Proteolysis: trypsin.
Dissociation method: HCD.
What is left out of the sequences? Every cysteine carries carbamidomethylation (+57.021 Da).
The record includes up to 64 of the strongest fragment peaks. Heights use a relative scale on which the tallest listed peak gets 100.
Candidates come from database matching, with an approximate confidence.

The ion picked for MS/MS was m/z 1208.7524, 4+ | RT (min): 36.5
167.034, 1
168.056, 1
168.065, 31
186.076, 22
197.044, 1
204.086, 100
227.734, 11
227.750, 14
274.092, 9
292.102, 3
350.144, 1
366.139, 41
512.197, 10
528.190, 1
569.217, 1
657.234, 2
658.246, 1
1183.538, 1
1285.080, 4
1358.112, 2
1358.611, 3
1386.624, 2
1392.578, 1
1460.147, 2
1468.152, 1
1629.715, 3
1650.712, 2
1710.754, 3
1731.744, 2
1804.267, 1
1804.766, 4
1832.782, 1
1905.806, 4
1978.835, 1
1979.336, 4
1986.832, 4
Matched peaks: no ion series assigned
Proposed sequence: unassigned
Precursor neutral mass: 4830.980 Da